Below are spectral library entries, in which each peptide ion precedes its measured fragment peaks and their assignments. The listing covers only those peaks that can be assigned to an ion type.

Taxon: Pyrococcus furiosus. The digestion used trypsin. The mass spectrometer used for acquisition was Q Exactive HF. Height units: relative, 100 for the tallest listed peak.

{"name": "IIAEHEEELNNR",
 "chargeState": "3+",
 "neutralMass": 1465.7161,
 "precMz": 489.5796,
 "peaks": [[110.071, 100, "immonium H"], [158.092, 5, "y1-NH3"], [175.119, 27, "y1"], [185.129, 6, "int(IA)"], [199.180, 80, "a2"], [227.174, 10, "b2"], [239.115, 5, "int(EH-CO)"], [249.099, 26, "int(EH-H2O)"], [267.109, 40, "int(EH)"], [289.164, 6, "y2"], [320.134, 7, "int(AEH-H2O)"], [338.146, 34, "int(AEH)"], [378.143, 7, "int(EHE-H2O)"], [386.183, 6, "y3-NH3"], [396.154, 9, "int(EHE)"], [403.206, 14, "y3"], [467.185, 7, "int(AEHE)"], [511.736, 7, "y8-H2O++"], [512.229, 6, "y8-NH3++"], [516.289, 27, "y4"], [520.742, 94, "y8++"], [525.192, 6, "int(EHEE)"], [576.255, 13, "y9-H2O++"], [585.262, 5, "y9++"], [620.782, 38, "y10++"], [645.334, 26, "y5"], [677.323, 9, "y11++"], [757.344, 5, "y6-NH3"], [774.374, 64, "y6"], [885.416, 4, "y7-H2O"], [903.413, 88, "y7"], [1040.473, 7, "y8"]]}
Confidence: 99%

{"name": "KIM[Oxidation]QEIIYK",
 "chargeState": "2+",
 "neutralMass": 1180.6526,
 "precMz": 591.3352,
 "peaks": [[129.102, 100, "y1-H2O"], [130.086, 21, "y1-NH3"], [136.076, 49, "immonium Y"], [147.113, 41, "y1"], [310.177, 41, "y2"], [405.142, 6, "int(M[Oxidation]QE)"], [518.230, 8, "int(IM[Oxidation]QE)"], [536.343, 6, "y4"], [582.320, 7, "prec-H2O++"], [646.325, 7, "b5"], [759.414, 9, "b6"], [793.445, 6, "y6"], [872.497, 9, "b7"]]}
Confidence: 99%